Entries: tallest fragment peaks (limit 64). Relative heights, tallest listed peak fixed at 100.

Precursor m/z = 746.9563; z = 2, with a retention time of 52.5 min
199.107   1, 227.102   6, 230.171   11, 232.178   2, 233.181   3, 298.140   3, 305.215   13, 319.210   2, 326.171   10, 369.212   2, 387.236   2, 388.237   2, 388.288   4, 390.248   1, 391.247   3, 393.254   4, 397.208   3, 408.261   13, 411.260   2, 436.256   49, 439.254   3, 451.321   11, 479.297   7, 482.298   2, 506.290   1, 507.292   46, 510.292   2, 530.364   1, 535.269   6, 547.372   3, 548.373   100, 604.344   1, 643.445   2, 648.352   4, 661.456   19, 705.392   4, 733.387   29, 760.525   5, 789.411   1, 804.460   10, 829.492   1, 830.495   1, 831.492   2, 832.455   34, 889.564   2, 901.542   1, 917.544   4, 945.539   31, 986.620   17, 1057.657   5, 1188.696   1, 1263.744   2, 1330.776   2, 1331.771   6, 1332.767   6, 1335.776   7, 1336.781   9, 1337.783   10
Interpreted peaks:
ion	m/z
y2	548.373
b1	436.256
b2	507.292
b5	832.455
b6	945.539
b4	733.387
y3	661.456
y6	986.620
a1	408.261
tag ion	305.215
y1	451.321
a5	804.460
int PEV	326.171
a2	479.297
int PE	227.102
y4	760.525
y7	1057.657
a4	705.392
a6	917.544
int APEV	397.208
int APE	298.140
int PEVL	439.254
y5	889.564
y3-H2O	643.445
b3	604.344
int PE-CO	199.107
y2-H2O	530.364
Rank 1: (tmtpro)-MAPEVLPK(tmtpro) (near certain, 99%)
Calculated monoisotopic mass: 1491.8980 Da
Precursor mass error: +0.0 ppm
Bond coverage: 7 of 7
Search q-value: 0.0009
Protein match: Cytochrome c oxidase subunit 6C (COX6C, P09669)
Species: Homo sapiens
Observed mass: 1491.898 Da
Residues whose order the peaks leave open: none

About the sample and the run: Sample from Homo sapiens. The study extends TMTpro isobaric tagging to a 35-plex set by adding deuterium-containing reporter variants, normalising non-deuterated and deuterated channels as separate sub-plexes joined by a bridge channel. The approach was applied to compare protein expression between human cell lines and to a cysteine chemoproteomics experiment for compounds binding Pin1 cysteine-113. Cleaved with trypsin. Ion dissociation was performed by HCD.